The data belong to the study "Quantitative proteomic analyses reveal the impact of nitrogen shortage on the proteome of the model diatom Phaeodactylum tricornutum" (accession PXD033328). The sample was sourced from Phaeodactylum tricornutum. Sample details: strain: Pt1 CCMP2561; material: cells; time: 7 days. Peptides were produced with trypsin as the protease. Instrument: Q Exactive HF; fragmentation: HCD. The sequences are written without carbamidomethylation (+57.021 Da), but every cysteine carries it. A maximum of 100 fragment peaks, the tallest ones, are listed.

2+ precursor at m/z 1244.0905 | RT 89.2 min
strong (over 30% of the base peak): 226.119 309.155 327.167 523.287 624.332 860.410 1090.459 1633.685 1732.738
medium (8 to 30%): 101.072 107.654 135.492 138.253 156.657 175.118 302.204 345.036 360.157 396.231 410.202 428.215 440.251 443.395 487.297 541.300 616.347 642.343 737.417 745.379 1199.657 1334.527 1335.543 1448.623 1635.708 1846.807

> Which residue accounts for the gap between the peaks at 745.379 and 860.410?
A difference of 115.031 is observed; it matches aspartate (D), residue mass 115.027.

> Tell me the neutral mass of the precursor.
(m/z − 1.00728) × 2 = 2486.166 Da.

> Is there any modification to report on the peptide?
No reportable modification.

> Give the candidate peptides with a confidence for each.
{"TPQTLTLVGELEDDDDEEALQR": "99%"}

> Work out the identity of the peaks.
101.07 immonium Q, 175.12 y1, 226.12 int(PQ), 309.16 b3-H2O, 327.17 b3, 410.20 b4-H2O, 428.22 b4, 440.25 int(PQTL), 487.30 y4, 523.29 b5-H2O, 541.30 b5, 616.35 y5, 624.33 b6-H2O, 642.34 b6, 737.42 b7-H2O, 745.38 y6, 860.41 y7, 1090.46 y9, 1334.53 y11, 1633.69 y14, 1732.74 y15

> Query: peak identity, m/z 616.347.
The peak at m/z 616.347 belongs to y5, i.e. the last 5 residues (EALQR), charge 1+.

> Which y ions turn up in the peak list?
y1, y4, y5, y6, y7, y9, y11, y14 and y15.

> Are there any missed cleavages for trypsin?
No, none.